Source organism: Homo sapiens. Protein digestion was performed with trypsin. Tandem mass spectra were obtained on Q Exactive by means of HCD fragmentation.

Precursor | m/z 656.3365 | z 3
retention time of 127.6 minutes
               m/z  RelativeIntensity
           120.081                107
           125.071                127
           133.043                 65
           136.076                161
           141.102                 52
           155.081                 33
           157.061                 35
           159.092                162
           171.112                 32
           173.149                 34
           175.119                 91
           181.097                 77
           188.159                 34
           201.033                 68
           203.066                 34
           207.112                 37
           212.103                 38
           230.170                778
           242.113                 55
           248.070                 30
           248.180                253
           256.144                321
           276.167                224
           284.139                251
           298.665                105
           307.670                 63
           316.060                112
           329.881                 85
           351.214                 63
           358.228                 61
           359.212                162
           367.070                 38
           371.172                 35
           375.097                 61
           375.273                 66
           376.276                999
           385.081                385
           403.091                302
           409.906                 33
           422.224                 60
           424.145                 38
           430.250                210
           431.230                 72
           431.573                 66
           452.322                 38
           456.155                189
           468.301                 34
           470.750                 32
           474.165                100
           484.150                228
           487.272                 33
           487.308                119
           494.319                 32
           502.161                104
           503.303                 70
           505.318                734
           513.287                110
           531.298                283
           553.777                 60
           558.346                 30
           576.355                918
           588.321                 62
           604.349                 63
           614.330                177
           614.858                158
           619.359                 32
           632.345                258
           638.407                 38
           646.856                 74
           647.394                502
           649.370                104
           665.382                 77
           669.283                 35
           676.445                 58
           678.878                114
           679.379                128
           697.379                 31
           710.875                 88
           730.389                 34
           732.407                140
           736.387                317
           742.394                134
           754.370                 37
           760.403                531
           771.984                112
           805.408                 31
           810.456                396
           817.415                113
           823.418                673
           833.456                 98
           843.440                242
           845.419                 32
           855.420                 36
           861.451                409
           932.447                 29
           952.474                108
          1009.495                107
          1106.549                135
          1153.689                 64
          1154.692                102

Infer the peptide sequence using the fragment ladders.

The precursor m/z of 656.3365 at charge 3+ translates to a neutral mass of 1965.988 Da.

The y series goes from the C-terminus, and its starting value is water plus a proton (19.018):
y1 376.276: +357.258 = K(+229.16)
y2 505.318: +129.042 = E
y3 576.355: +71.037 = A
y4 736.387: +160.032 = C(+57.02)
y5 823.418: +87.031 = S
y6 1009.495: +186.077 = W
y7 1106.549: +97.054 = P
Last y ion to whole peptide (MH+): 860.45 = a stretch of undetermined residues

With a proton (1.007) as the starting point, the b ladder from the N-terminus reads:
b1 359.212: +358.205 = E with the terminal +229.16
b2 430.250: +71.038 = A
b3 531.298: +101.048 = T
b4 632.345: +101.047 = T
b5 760.403: +128.058 = Q
b6 861.451: +101.048 = T

Match: (+229.16)-EATTQTPWSC(+57.02)AEK(+229.16), calculated mass 1965.987 Da.

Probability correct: 0.99
Labelled peaks: 376.28: y1, 505.32: y2, 576.36: y3, 736.39: y4, 823.42: y5, 1009.50: y6, 1106.55: y7, 553.78: y7++, 359.21: b1, 430.25: b2, 531.30: b3, 632.35: b4, 760.40: b5, 861.45: b6, 487.31: y2-H2O, 558.35: y3-H2O, 805.41: y5-H2O, 513.29: b3-H2O, 614.33: b4-H2O, 742.39: b5-H2O, 843.44: b6-H2O, 503.30: a3, 604.35: a4, 732.41: a5, 833.46: a6, 248.07: SC(+57.02) internal, 256.14: PW-CO internal, 284.14: PW internal, 371.17: PWS internal, 133.04: C(cam) immonium, 159.09: W immonium, 230.17: cleaved tag